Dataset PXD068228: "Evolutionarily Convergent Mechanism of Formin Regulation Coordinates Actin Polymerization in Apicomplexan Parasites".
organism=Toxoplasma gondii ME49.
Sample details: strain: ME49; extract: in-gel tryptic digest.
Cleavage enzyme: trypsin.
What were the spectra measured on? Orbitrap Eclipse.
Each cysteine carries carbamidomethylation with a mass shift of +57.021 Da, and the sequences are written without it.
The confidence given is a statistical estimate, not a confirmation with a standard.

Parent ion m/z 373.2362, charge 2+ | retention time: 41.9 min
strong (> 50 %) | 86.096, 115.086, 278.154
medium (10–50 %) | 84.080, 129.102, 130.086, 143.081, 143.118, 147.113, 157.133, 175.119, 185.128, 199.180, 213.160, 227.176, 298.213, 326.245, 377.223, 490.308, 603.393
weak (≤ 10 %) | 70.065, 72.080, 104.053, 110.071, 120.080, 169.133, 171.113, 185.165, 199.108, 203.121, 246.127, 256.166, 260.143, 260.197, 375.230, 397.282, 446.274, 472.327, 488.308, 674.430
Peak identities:
147.113 y1 +K
278.154 y2 +M
377.223 y3 +V
490.308 y4 +L
603.393 y5 +L
674.430 y6 +A
143.081 b2 +AA
256.166 b3 +L
129.102 y1-H2O
130.086 y1-NH3
260.143 y2-H2O
115.086 a2
157.133 internal AL-CO
185.128 internal AL
185.165 internal LV-CO
199.180 internal LL-CO
213.160 internal LV
227.176 internal LL
298.213 internal ALL
326.245 internal LLV
397.282 internal ALLV
72.080 imm. V
84.080 imm. K-NH3
86.096 imm. L/I
104.053 imm. M
Best candidate: AALLVMK (99%)
Modifications: none
Chemical formula: C34H64N8O8S
Calculated mass: 744.4568 Da
Mass error: +1.4 ppm
Explained intensity: 84%
Backbone bonds with an ion: 6 of 6
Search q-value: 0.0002
Order taken from the database: none